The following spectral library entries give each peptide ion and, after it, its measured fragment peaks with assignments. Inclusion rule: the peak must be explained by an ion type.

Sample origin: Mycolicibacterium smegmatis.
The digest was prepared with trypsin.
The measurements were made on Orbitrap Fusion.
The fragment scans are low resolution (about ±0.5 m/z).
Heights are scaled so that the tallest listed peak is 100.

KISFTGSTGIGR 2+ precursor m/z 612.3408
175.1	6	y1
224.2	6	b2-18
232.1	5	y2
242.2	9	b2
301.2	4	a3
329.3	3	b3
503.3	5	y5
590.4	4	y6
603.6	10	p-18(2+)
647.4	16	y7
648.4	4	y7 M+1
748.5	23	y8
749.5	5	y8 M+1
895.5	20	y9
896.5	6	y9 M+1
982.6	100	y10
983.5	29	y10 M+1
1095.7	23	y11
1096.6	7	y11 M+1
Reliability: 0.99

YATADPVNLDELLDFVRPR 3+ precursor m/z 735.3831
136.0	89	imm Y
207.1	58	a2
235.2	40	b2
272.2	18	y2
318.1	11	b3-18
336.2	11	b3
389.1	6	b4-18
573.1	38	y9(2+)
630.6	17	y10(2+)
674.5	33	y5
675.4	12	y5 M+1
743.9	16	y12(2+)
793.6	12	y13(2+)
842.0	100	y14(2+)
899.7	34	y15(2+)
935.2	22	y16(2+)
986.0	38	y17(2+)
1021.3	15	y18(2+)
Reliability: 0.99

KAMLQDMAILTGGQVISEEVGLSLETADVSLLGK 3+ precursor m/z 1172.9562
204.2	57	y2
317.2	43	y3
430.3	55	y4
517.3	68	y5
616.4	45	y6
687.4	46	b6
729.9	80	b14(2+)
731.6	59	y7
779.6	73	b15(2+)
802.6	54	y8
818.5	37	b7
1002.5	72	b9
1032.6	70	y10
1033.6	46	y10 M+1
1115.6	58	b10
1232.7	100	y12
1233.6	48	y12 M+1
Reliability: 0.99